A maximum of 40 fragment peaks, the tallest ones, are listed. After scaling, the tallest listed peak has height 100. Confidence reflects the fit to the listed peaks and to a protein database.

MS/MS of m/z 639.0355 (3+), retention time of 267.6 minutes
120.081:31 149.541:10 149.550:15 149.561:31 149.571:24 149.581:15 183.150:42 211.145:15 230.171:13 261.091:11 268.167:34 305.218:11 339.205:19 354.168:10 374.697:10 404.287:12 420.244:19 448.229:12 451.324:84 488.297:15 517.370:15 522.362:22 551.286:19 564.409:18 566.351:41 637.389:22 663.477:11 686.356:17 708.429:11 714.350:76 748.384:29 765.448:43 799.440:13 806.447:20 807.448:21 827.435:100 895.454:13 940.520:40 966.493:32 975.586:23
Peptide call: [TMTpro]-DMYLIPLGAADK[TMTpro] (secure)
Modified residues: a TMTpro tag on the N-terminus and a TMTpro tag on K12
Formula: C75[13C]14H145N15[15N]4O24S
Theoretical neutral mass: 1914.0782 Da
Mass error: +3.4 ppm
Cleavages seen: 10 of 11
Protein match: PHD finger protein 3 (Phf3, B2RQG2)
Position in protein: 1289-1300
Taxon: Mus musculus
Observed mass: 1914.085 Da
Ions assigned:
120.081 31 unknown
149.541 10 unknown
149.550 15 unknown
149.561 31 unknown
149.571 24 unknown
149.581 15 unknown
183.150 42 internal-IP-CO
211.145 15 internal-IP
230.171 13 unknown
261.091 11 unknown
268.167 34 internal-PLG
305.218 11 tag ion
339.205 19 internal-PLGA
354.168 10 unknown
374.697 10 unknown
404.287 12 unknown
420.244 19 b1
448.229 12 unknown
451.324 84 y1
488.297 15 y7(2+)
517.370 15 unknown
522.362 22 unknown
551.286 19 b2
564.409 18 unknown
566.351 41 y2
637.389 22 y3
663.477 11 unknown
686.356 17 a3
708.429 11 y4
714.350 76 b3
748.384 29 unknown
765.448 43 y5
799.440 13 a4
806.447 20 unknown
807.448 21 unknown
827.435 100 b4
895.454 13 unknown
940.520 40 b5
966.493 32 unknown
975.586 23 y7

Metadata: The specimen is from Mus musculus. Digestion enzyme: trypsin. The instrument was Orbitrap Fusion, and the fragmentation method was HCD.